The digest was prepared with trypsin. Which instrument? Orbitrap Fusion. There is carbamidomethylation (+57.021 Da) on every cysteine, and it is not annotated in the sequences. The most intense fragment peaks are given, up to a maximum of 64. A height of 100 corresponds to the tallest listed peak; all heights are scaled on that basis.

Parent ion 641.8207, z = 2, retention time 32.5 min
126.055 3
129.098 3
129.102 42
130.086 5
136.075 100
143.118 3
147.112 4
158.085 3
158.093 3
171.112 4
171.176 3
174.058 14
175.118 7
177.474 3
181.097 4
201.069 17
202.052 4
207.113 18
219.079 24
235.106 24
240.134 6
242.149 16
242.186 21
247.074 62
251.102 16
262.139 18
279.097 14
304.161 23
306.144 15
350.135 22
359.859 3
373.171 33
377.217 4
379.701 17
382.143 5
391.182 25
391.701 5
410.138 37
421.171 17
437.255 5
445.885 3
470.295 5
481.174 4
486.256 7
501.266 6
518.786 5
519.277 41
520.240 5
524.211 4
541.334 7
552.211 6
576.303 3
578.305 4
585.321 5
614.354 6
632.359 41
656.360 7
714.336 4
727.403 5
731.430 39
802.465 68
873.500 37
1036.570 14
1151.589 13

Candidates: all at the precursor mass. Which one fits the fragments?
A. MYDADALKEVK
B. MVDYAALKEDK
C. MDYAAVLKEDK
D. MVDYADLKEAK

Final answer: C, MDYAAVLKEDK. How many b and y ions match? 8 for A, 7 for B, 17 for C and 3 for D.

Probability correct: 0.99
Annotated peaks:
- y1, 147.11
- y2, 262.14
- y3, 391.18
- y4, 519.28
- y5, 632.36
- y6, 731.43
- y7, 802.47
- y8, 873.50
- y8²⁺, 437.26
- y9, 1036.57
- y9²⁺, 518.79
- y10, 1151.59
- y10²⁺, 576.30
- b2, 247.07
- b3, 410.14
- b4, 481.17
- b5, 552.21
- y1-H2O, 129.10
- y1-NH3, 130.09
- y3-H2O, 373.17
- y4-H2O, 501.27
- y5-H2O, 614.35
- a2, 219.08
- a3, 382.14
- internal AV-CO, 143.12
- internal AV, 171.11
- internal YA-CO, 207.11
- internal YA, 235.11
- internal AAV, 242.15
- internal LK, 242.19
- internal DY-CO, 251.10
- internal DY, 279.10
- internal YAA, 306.14
- internal DYA, 350.14
- internal DYAA, 421.17
- internal VLKE, 470.30
- internal LKED, 486.26
- imm Y, 136.08